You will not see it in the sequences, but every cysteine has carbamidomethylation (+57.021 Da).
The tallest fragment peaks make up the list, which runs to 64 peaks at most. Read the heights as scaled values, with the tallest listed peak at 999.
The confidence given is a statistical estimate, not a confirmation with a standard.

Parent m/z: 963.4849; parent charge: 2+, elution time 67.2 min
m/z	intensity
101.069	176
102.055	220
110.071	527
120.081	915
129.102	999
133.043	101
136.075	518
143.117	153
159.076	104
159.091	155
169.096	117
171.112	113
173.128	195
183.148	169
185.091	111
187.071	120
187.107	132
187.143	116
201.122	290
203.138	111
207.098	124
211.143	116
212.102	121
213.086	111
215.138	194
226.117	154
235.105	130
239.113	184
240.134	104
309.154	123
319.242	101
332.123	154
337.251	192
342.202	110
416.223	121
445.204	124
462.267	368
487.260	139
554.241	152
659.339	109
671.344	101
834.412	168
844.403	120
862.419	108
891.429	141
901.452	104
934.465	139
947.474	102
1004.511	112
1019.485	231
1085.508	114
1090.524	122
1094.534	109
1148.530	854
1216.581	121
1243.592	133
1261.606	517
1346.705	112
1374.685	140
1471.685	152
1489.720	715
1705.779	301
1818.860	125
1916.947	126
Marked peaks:
ion	m/z
y2+	203.138
b2+	159.076
b4+	416.223
b5+	487.260
b7+	671.344
b8+	834.412
b9+	891.429
b11+	1019.485
b12+	1148.530
b13+	1261.606
b14+	1374.685
b15+	1489.720
b17++	862.419
b13-H2O+	1243.592
a14+	1346.705
internal LLD	342.202
Imm-E	102.055
Imm-F	120.081
Imm-Y	136.075
Peptide call: GTTRAPSYGAGELLDFSLA (prob. 0.99)
Modifications: none | Calculated mass: 1924.9531 Da | Precursor mass error: +1.1 ppm | Matched intensity: 41% | Order not fixed by the main ion series: G1-T2, T3-R4, P6-S7, A10-G11, F16-S17, L18-A19

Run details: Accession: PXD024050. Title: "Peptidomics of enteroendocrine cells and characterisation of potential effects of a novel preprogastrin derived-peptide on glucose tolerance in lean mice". Species of origin: Mus musculus. Proteolytic digestion was not part of the sample preparation. The experiment used Q Exactive as its mass spectrometer.